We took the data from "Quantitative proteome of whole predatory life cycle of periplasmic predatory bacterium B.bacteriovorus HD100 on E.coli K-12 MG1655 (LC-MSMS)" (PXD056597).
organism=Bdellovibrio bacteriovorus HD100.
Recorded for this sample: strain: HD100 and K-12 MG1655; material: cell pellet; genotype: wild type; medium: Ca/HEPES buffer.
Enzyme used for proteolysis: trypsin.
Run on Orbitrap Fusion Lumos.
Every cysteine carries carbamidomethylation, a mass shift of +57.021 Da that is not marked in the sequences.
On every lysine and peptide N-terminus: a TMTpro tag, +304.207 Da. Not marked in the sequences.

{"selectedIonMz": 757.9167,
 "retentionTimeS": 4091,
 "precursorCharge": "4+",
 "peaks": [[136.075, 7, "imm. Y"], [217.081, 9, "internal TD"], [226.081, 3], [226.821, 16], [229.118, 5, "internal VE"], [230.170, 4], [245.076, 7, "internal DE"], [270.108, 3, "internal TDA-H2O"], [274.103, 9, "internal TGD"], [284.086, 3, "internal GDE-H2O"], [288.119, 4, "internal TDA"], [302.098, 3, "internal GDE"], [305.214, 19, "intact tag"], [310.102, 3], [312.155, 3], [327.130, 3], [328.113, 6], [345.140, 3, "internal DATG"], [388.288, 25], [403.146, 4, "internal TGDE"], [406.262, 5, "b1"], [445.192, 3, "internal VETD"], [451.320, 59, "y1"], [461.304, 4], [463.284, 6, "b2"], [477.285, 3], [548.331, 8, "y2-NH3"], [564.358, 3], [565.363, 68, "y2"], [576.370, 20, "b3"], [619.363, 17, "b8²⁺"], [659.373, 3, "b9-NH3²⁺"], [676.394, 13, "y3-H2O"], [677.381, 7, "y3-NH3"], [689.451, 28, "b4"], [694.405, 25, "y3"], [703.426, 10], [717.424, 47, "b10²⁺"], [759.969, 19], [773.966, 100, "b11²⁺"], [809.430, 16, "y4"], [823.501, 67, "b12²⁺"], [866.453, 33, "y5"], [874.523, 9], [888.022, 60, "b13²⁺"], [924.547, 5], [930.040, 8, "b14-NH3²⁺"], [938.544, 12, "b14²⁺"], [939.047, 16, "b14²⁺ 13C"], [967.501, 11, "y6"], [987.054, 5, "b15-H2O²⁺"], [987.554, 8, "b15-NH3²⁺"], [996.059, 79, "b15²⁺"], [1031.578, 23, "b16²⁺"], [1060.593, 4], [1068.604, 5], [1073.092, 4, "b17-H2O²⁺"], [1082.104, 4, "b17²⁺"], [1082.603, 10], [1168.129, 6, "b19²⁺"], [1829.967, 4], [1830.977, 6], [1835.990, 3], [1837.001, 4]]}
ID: TGLLYTQRPVIVETDATGDENK 99%
Molecular formula: C120[13C]14H220N30[15N]4O44 | Calculated monoisotopic mass: 3027.6374 Da | Matched intensity: 85% | Bond coverage: 17 of 21 | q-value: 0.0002 | Observed mass: 3027.638 Da